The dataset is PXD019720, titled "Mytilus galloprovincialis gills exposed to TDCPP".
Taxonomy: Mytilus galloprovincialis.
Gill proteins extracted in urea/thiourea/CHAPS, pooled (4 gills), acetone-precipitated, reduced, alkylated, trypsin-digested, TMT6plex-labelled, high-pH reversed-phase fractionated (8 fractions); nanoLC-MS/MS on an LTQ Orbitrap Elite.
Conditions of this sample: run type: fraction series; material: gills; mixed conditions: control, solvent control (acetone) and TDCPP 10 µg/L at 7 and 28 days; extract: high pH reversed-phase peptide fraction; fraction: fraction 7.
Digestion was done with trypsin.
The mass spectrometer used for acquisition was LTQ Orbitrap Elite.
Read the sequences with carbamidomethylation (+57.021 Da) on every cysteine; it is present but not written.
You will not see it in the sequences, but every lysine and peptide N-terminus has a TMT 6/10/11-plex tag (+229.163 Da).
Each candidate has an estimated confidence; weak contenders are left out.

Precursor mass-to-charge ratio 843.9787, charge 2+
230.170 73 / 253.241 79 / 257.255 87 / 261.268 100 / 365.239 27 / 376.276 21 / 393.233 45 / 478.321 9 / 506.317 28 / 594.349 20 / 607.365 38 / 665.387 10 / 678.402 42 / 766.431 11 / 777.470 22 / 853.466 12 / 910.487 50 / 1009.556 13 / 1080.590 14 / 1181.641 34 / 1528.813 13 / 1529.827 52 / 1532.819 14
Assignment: YLTAVGSTASMK [99%]
Elemental formula: C69[13C]8H129N15[15N]2O22S
Precursor mass error: +0.0 ppm
Matched intensity: 58%
Cleavages seen: 10 of 11
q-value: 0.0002
Neutral mass: 1685.943 Da
Order taken from the database: S10-M11
Fragment assignments: 376.276 y(1) | 594.349 y(3) | 665.387 y(4) | 766.431 y(5) | 853.466 y(6) | 910.487 y(7) | 1009.556 y(8) | 1080.590 y(9) | 1181.641 y(10) | 393.233 b(1) | 506.317 b(2) | 607.365 b(3) | 678.402 b(4) | 777.470 b(5) | 365.239 a(1) | 478.321 a(2) | 230.170 intact tag